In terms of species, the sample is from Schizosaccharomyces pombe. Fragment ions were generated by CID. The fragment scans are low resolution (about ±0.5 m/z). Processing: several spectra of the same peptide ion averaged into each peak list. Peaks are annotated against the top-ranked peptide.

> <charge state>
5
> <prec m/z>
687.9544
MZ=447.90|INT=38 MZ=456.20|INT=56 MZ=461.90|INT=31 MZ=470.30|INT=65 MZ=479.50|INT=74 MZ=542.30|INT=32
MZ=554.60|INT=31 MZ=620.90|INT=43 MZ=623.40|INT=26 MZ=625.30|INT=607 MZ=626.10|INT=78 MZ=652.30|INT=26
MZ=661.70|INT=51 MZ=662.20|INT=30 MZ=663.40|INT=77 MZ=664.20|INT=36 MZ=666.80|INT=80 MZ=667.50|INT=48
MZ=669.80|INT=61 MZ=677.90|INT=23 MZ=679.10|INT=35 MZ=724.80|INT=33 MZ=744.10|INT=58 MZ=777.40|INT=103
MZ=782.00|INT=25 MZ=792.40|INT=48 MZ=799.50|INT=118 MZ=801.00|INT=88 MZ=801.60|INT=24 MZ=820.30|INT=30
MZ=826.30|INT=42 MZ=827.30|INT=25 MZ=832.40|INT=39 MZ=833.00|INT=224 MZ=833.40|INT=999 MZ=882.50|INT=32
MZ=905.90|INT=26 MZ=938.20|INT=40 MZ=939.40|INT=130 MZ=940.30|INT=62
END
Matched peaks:
666.80 y11++
777.40 y20+++
801.00 y21+++ +A
833.40 y22+++ +P
792.40 b7+
939.40 b8+ +F
625.30 b17+++
940.30 b8+ iso1
Proposed peptide: IENHVQAFPAVLEIPSKDDPYDPEKDSILR (confidence 0.90)
Mods: none; Molecular formula: C154H239N39O50; Theoretical neutral mass: 3434.7358 Da; Matched intensity: 57%; Bonds covered: 6 of 29; From protein: V-type proton ATPase subunit F (vma7, O43046); Residues: 83-112; Protein's organism: Schizosaccharomyces pombe